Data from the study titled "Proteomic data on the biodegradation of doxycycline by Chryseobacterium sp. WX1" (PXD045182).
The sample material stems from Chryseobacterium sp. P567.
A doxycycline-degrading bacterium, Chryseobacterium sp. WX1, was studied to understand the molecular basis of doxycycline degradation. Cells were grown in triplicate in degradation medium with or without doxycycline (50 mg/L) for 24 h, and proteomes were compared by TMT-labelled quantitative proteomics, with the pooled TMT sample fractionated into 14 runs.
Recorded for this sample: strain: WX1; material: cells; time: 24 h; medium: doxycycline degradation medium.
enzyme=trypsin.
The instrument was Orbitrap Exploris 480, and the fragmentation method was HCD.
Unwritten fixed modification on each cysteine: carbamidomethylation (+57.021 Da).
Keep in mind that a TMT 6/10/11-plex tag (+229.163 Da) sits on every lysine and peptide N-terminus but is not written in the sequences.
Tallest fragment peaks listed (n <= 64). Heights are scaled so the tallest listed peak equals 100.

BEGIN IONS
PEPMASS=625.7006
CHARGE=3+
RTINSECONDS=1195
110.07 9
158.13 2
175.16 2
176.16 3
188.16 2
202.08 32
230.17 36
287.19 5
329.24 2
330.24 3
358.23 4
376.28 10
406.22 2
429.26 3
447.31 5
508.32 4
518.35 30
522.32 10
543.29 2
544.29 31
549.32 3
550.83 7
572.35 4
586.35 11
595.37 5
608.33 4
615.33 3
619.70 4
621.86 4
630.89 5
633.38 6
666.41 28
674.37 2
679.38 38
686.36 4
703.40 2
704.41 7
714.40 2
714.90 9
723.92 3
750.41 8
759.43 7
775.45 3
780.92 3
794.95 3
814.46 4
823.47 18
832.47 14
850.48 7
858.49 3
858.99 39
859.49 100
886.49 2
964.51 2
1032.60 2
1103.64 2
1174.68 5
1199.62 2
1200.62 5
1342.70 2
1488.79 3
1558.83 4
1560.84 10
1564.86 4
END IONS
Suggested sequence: GAADAAKGAADAAK (prob. 99%)
Mods: only the fixed ones
Theoretical neutral mass: 1874.0830 Da
Precursor error: -1.6 ppm
Intensity explained: 51%
Bonds covered: 13 of 13
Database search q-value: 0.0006
Order taken from the database: none
Peak assignments: intact tag (230.17), b1 (287.19), a2 (330.24), b2 (358.23), y1 (376.28), b3 (429.26), y2 (447.31), y3 (518.35), b7 2+ (522.32), b4 (544.29), b8 2+ (550.83), b9 2+ (586.35), y8 2+ (595.37), b5 (615.33), p-H2O 3+ (619.70), b10 2+ (621.86), y9 2+ (630.89), y4 (633.38), y10 2+ (666.41), b11 2+ (679.38), b6 (686.36), y5 (704.41), b12 2+ (714.90), y11 2+ (723.92), b13 2+ (750.41), y6 (775.45), y13 2+ (794.95), y7-H2O (814.46), y7 (832.47)